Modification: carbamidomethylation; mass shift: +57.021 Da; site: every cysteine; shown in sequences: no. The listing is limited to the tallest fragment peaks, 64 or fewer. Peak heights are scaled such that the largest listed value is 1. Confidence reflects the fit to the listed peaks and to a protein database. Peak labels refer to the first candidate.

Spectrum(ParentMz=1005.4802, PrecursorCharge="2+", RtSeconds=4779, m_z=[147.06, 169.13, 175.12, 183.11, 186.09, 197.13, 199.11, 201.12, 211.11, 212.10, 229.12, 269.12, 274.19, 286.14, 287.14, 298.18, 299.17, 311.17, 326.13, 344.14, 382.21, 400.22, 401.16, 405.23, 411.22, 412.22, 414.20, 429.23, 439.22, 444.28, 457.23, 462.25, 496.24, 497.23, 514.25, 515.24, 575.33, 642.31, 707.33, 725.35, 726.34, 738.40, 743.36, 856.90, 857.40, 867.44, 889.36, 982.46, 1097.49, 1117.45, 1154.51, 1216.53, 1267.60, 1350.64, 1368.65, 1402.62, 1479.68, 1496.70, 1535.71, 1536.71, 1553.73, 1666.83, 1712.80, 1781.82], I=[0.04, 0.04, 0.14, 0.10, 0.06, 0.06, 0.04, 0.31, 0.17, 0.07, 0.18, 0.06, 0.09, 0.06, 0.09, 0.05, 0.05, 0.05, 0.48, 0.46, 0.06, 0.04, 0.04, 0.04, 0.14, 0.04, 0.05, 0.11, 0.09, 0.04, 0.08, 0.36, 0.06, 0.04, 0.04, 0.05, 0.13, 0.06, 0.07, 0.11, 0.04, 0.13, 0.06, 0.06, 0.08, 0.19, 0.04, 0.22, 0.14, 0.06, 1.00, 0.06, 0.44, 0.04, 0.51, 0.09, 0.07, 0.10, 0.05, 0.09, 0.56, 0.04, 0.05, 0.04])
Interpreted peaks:
175.12 y1 +R
274.19 y2 +V
405.23 y3 +M
462.25 y4 +G
575.33 y5 +I
738.40 y6 +Y
867.44 y7 +E
982.46 y8 +D
1097.49 y9 +D
1154.51 y10 +G
1267.60 y11 +L
1368.65 y12 +T
1496.70 y13 +Q
1553.73 y14 +G
1781.82 y16 +DI
229.12 b2 +EV
344.14 b3 +D
457.23 b4 +I
514.25 b5 +G
642.31 b6 +Q
743.36 b7 +T
1350.64 y12-H2O
1479.68 y13-NH3
1535.71 y14-H2O
1536.71 y14-NH3
211.11 b2-H2O
326.13 b3-H2O
439.22 b4-H2O
496.24 b5-H2O
725.35 b7-H2O
201.12 a2
429.23 a4
186.09 int(GQ)
269.12 int(GQT-H2O)
286.14 int(DIG)
287.14 int(GQT)
299.17 int(IGQ)
400.22 int(IGQT)
401.16 int(LGDD)
414.20 int(DIGQ)
Leading candidate: EVDIGQTLGDDEYIGMVR
Certainty: 0.99
Modifications: none
Elemental formula: C85H136N22O32S
Mass error: +2.3 ppm
Intensity explained: 83%
Backbone bonds with an ion: 16 of 17
From protein: Geranylgeranyl diphosphate reductase, chloroplastic (GGR, D7FRX5)
Protein positions: 127-144
Observed mass: 2008.946 Da
Order not shown by the fragments: E1-V2

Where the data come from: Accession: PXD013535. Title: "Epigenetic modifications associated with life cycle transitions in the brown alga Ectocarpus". The sample material stems from Ectocarpus siliculosus. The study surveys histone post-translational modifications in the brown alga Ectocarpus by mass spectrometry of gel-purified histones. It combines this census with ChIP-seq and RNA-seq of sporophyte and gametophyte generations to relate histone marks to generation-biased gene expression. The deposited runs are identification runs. The sample: strain: Ec32; material: histones from isolated nuclei; extract: acid-extracted histones, SDS-PAGE gel band, protease digest. The proteins had been digested by trypsin. Instrument = Q Exactive HF-X; fragmentation = HCD.